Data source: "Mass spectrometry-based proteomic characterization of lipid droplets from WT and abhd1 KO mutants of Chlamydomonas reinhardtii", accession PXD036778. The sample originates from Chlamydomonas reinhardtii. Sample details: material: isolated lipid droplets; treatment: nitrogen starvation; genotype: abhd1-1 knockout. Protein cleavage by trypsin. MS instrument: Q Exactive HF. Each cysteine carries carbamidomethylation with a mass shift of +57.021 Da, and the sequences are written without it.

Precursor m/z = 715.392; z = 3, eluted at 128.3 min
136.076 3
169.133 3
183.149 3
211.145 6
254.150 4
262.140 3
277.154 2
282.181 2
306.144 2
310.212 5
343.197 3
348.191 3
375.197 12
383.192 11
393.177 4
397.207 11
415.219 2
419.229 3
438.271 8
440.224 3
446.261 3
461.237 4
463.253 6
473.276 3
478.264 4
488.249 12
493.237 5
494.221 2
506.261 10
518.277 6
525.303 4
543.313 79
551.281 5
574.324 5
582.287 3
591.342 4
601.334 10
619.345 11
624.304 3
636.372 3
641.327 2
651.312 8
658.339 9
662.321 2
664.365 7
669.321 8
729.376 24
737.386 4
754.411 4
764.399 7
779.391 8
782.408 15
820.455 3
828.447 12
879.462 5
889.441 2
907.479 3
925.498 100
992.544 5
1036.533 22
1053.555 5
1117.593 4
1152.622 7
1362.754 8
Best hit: LSAAYLYPLVQPVADPALDK, high, 99%
Cleavages seen: 14 of 19; Protein match: Uncharacterized protein (CHLRE_09g405500v5, A0A2K3DF70)
Fragment annotation:
136.076 3 imm. Y
169.133 3 ?
183.149 3 internal PL-CO
211.145 6 internal PL
254.150 4 b3-H2O
262.140 3 y2
277.154 2 internal YL
282.181 2 internal PAL
306.144 2 internal AAY
310.212 5 internal PLV
343.197 3 b4
348.191 3 internal AYL
375.197 12 ?
383.192 11 internal PVAD
393.177 4 internal SAAY
397.207 11 internal DPAL
415.219 2 ?
419.229 3 internal AAYL
438.271 8 internal PLVQ
440.224 3 ?
446.261 3 y4
461.237 4 ?
463.253 6 y9(2+)
473.276 3 internal YPLV
478.264 4 a5
488.249 12 b5-H2O
493.237 5 ?
494.221 2 ?
506.261 10 b5
518.277 6 y10-H2O(2+)
525.303 4 y5-H2O
543.313 79 y5
551.281 5 internal PVADPA
574.324 5 ?
582.287 3 ?
591.342 4 ?
601.334 10 b6-H2O
619.345 11 b6
624.304 3 ?
636.372 3 ?
641.327 2 ?
651.312 8 ?
658.339 9 y6
662.321 2 ?
664.365 7 ?
669.321 8 ?
729.376 24 y7
737.386 4 ?
754.411 4 y14-H2O(2+)
764.399 7 b7-H2O
779.391 8 ?
782.408 15 b7
820.455 3 ?
828.447 12 y8
879.462 5 b8
889.441 2 ?
907.479 3 y9-H2O
925.498 100 y9
992.544 5 b9
1036.533 22 y10-NH3
1053.555 5 y10
1117.593 4 ?
1152.622 7 y11
1362.754 8 y13